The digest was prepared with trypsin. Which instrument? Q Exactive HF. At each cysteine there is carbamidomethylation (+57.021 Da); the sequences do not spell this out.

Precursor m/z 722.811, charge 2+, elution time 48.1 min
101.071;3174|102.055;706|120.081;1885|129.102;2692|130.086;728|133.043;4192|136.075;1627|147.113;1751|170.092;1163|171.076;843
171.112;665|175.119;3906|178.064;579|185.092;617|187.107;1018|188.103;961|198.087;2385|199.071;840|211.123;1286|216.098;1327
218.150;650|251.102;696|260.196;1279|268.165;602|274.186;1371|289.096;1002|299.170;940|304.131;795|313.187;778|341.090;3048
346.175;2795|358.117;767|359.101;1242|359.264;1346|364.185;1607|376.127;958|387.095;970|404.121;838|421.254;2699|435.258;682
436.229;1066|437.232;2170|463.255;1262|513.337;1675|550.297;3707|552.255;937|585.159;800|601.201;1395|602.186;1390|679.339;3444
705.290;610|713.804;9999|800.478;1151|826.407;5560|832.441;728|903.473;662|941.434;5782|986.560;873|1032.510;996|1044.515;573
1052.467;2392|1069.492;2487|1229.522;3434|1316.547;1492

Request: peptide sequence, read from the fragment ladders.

The precursor at m/z 722.811, charge 2+, has a neutral mass of 1443.607 Da.

y series, read from the C-terminus, starting from water plus a proton (19.018):
y1 175.119: +156.101 = R
y2 274.186: +99.067 = V
y3 421.254: +147.068 = F
y4 550.297: +129.043 = E
y5 679.339: +129.042 = E
y6 826.407: +147.068 = F
y7 941.434: +115.027 = D
y8 1069.492: +128.058 = Q
y9 1229.522: +160.030 = C(+57.02)
y10 1316.547: +87.025 = S
What remains between the final y ion and the whole peptide (MH+)? 128.07 = Q

For the b series, read from the N-terminus and start from a proton (1.007):
b2 216.098: +215.091 = tentatively N + T, or Q + S, order unknown
b3 376.127: +160.029 = C(+57.02)

The matched sequence, QSCQDFEEFVR, has a theoretical mass of 1443.609 Da.

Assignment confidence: 99%
Ions assigned:
| m/z | ion |
|---|---|
| 101.07 | a1 |
| 102.06 | imm. E |
| 120.08 | imm. F |
| 133.04 | imm. C(cam) |
| 175.12 | y1 |
| 188.10 | a2 |
| 198.09 | b2-H2O |
| 199.07 | b2-NH3 |
| 216.10 | b2 |
| 274.19 | y2 |
| 289.10 | int. CQ |
| 358.12 | b3-H2O |
| 359.10 | b3-NH3 |
| 376.13 | b3 |
| 404.12 | int. CQD |
| 421.25 | y3 |
| 550.30 | y4 |
| 601.20 | b5-H2O |
| 602.19 | b5-NH3 |
| 679.34 | y5 |
| 713.80 | precursor-H2O++ |
| 826.41 | y6 |
| 941.43 | y7 |
| 1052.47 | y8-NH3 |
| 1069.49 | y8 |
| 1229.52 | y9 |
| 1316.55 | y10 |